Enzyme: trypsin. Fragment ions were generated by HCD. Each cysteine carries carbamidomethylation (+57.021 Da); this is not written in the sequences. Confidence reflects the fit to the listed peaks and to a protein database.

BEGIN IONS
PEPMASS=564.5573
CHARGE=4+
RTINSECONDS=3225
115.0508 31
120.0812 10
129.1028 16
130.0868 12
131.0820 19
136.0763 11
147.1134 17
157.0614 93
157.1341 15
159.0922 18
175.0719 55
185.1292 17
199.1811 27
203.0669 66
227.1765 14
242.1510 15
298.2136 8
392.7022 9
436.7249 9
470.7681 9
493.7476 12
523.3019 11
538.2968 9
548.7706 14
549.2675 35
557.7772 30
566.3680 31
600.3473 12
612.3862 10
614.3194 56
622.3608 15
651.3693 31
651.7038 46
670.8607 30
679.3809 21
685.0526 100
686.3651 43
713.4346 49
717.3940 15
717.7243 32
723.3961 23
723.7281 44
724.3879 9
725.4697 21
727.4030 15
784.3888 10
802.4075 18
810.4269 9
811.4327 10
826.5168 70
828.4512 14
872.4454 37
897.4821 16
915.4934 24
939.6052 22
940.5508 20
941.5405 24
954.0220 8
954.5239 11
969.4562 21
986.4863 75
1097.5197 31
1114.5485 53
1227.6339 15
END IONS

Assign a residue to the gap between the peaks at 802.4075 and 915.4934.
The residue matching the gap of 113.0859 is leucine or isoleucine (L/I), residue mass 113.0841.

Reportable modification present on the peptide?
No reportable modification.

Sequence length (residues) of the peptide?
Length: 19 residues.

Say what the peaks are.
- y1-H2O, 129.1028
- y1-NH3, 130.0868
- immonium Y, 136.0763
- y1, 147.1134
- int. AL-CO, 157.1341
- immonium W, 159.0922
- a2, 175.0719
- int. AL, 185.1292
- int. LI-CO, 199.1811
- b2, 203.0669
- int. LI, 227.1765
- int. IQ, 242.1510
- int. ALI, 298.2136
- b8-H2O 2+, 392.7022
- y6 2+, 436.7249
- y7 2+, 493.7476
- y4, 523.3019
- y8-NH3 2+, 549.2675
- y8 2+, 557.7772
- y9 2+, 614.3194
- y15 3+, 622.3608
- y16 3+, 651.3693
- y16 3+ isotope, 651.7038
- y10 2+, 670.8607
- y17 3+, 685.0526
- y5, 686.3651
- y18 3+, 723.3961
- y18 3+ isotope, 723.7281
- y11 2+, 727.4030
- b8, 802.4075
- y6, 872.4454
- b9-H2O, 897.4821
- b9, 915.4934
- y7-NH3, 969.4562
- y7, 986.4863
- y8-NH3, 1097.5197
- y8, 1114.5485
- y9, 1227.6339

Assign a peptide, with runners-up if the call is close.
SDTSLRAALIIQNWYRGYK (99%)

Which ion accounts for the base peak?
The peak at m/z 685.0526 is assigned to y17 3+, which represents the last 17 residues (TSLRAALIIQNWYRGYK), charge 3+.